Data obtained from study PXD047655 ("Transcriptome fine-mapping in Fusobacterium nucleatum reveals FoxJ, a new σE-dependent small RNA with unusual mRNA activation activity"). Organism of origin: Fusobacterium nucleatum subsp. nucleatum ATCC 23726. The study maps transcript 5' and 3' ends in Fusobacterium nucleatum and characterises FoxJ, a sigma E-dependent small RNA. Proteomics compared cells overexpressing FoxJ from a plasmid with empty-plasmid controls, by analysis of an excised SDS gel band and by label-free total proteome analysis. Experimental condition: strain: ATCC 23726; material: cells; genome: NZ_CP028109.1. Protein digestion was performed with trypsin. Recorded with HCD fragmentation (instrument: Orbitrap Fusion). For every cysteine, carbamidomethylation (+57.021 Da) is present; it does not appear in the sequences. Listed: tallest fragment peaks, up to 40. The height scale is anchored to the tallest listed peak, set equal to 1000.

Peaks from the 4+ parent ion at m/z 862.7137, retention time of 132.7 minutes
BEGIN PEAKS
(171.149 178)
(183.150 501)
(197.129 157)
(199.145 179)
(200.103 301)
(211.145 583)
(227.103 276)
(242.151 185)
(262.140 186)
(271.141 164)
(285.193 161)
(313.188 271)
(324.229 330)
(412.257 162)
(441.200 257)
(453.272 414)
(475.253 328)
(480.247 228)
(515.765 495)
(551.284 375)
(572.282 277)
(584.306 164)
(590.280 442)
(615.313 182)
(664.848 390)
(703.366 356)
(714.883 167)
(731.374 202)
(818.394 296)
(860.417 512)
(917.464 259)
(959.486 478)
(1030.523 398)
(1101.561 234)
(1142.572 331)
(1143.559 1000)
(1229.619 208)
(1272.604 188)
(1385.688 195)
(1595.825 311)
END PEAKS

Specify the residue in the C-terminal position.
Lysine, symbol K.

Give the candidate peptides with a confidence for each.
1) VVEQQFEVAAQVVAAGLIPIIEPEVDIN(+0.98)NVDK - high, 95%

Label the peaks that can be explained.
262.140 (y2) | 475.253 (y4) | 590.280 (y5) | 703.366 (y6) | 818.394 (y7) | 917.464 (y8) | 1143.559 (y10) | 572.282 (y10^2+) | 1272.604 (y11) | 1385.688 (y12) | 1595.825 (y14) | 199.145 (b2) | 584.306 (b5) | 731.374 (b6) | 860.417 (b7) | 959.486 (b8) | 1030.523 (b9) | 1101.561 (b10) | 1229.619 (b11) | 171.149 (a2) | 183.150 (IP-CO internal) | 200.103 (AQ internal) | 211.145 (IP internal) | 227.103 (EP internal) | 242.151 (VAA internal) | 271.141 (AAQ internal) | 313.188 (AAGL internal) | 324.229 (LIP internal) | 441.200 (PEVD internal) | 453.272 (PIIE internal)

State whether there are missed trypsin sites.
No site was missed.